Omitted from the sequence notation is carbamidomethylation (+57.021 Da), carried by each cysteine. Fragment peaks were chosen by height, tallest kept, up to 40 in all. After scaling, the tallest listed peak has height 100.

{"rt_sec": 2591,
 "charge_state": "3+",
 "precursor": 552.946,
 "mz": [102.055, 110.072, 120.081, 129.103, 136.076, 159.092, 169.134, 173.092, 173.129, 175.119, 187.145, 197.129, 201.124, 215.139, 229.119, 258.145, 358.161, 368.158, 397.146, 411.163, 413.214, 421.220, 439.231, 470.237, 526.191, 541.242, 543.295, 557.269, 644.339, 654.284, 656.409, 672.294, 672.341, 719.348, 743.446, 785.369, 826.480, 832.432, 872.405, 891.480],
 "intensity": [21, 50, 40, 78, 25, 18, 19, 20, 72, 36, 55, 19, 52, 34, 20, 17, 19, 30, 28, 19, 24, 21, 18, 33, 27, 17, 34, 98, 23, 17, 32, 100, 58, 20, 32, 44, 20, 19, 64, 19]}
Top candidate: KWDLEISLDSGHEK, secure
PTMs: none | Molecular formula: C73H113N19O25 | Calculated mass: 1655.8155 Da | Neutral mass: 1655.816 Da
Fragment annotation:
672.294: y6
557.269: y5
129.103: y1-H2O
173.129: int. IS-CO
872.405: y8
672.341: b5
201.124: int. IS
110.072: H immonium
785.369: y7
543.295: b4
470.237: y4
397.146: int. DSGH
413.214: y3
644.339: a5
102.055: E immonium
229.119: int. DL
411.163: int. SGHE
358.161: int. DLE
159.092: W immonium
654.284: y6-H2O
258.145: y2-H2O

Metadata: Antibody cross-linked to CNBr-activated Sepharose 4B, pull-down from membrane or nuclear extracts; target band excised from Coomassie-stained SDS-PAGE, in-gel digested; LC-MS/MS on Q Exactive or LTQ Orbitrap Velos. Sample details: material: SDS-PAGE gel band of immunoprecipitate; treatment: immunoprecipitation with monoclonal antibody; extract: antibody pull-down, in-gel digest. The peptides come from proteins digested with trypsin. Fragmentation: HCD.